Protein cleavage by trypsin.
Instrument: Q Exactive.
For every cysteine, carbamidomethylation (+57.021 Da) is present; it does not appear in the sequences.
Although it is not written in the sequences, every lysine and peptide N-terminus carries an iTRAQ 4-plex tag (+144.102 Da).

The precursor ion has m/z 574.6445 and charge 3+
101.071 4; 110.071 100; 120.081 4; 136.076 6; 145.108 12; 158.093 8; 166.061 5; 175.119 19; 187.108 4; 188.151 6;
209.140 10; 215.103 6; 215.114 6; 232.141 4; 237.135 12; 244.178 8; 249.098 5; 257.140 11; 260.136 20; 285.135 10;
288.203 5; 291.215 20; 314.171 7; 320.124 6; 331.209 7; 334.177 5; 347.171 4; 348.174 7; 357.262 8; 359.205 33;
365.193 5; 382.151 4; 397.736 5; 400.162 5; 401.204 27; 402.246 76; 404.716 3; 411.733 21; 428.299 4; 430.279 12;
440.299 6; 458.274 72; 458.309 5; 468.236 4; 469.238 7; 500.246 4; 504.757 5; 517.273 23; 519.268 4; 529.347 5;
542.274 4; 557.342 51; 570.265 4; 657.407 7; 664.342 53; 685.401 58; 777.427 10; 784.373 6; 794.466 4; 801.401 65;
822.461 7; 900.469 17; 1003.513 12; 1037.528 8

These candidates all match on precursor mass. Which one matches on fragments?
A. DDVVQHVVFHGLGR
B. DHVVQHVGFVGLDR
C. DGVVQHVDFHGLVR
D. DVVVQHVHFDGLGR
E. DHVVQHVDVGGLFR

Final answer: D, DVVVQHVHFDGLGR.

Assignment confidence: 0.99
Ion assignments:
101.071	immonium Q
110.071	immonium H
120.081	immonium F
145.108	intact tag
158.093	y1-NH3
175.119	y1
209.140	internal-HV-CO
215.114	y2-NH3
232.141	y2
237.135	internal-HV
257.140	internal-HF-CO
260.136	b1
285.135	internal-HF
320.124	internal-FDG
331.209	a2
359.205	b2
365.193	internal-VQH
400.162	internal-HFD
401.204	y7^2+
402.246	y4
411.733	b6^2+
430.279	a3
458.274	b3
500.246	y5-NH3
517.273	y5
519.268	y9^2+
529.347	a4
557.342	b4
657.407	a5
664.342	y6
685.401	b5
784.373	y7-NH3
794.466	a6
801.401	y7
822.461	b6
900.469	y8
1037.528	y9